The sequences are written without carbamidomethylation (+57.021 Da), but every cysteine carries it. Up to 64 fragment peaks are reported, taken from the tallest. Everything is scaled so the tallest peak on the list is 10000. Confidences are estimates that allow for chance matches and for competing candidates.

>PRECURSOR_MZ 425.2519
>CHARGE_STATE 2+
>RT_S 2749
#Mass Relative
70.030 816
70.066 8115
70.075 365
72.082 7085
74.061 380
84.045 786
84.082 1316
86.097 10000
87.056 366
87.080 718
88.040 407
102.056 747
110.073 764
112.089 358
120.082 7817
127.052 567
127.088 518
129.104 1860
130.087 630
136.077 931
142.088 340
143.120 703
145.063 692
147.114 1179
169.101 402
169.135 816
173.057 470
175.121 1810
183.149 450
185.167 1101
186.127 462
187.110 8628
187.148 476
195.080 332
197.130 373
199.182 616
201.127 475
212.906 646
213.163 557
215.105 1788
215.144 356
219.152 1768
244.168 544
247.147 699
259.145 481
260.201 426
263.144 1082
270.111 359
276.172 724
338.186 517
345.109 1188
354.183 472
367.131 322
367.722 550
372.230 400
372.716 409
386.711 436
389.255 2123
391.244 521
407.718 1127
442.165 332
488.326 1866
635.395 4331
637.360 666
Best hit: DVFVLTR, probability 0.98
Modifications: none
Elemental formula: C39H64N10O11
Precursor mass error: +16.0 ppm
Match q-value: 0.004
From protein: SUN domain-containing protein 2 (SUN2, Q9UH99)
Position in protein: 199-205
Taxon: Homo sapiens
Peptide ends: one end was not made by the enzyme
Peak labels:
y1	175.121
y2	276.172
y3	389.255
y4	488.326
y5	635.395
b2	215.105
y2-NH3	259.145
y3-NH3	372.230
a1	88.040
a2	187.110
VL-CO internal	185.167
VL internal	213.163
VF-CO internal	219.152
VF internal	247.147
V immonium	72.082
T immonium	74.061
L/I immonium	86.097
R-NH3 immonium	112.089
F immonium	120.082

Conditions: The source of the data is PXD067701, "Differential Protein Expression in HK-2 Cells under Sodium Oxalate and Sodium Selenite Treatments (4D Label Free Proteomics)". The biological material was derived from Homo sapiens. The sample: strain: HK-2; material: cells; treatment: sodium oxalate. Proteins were cut into peptides with trypsin. Instrument and fragmentation method: Q Exactive, HCD.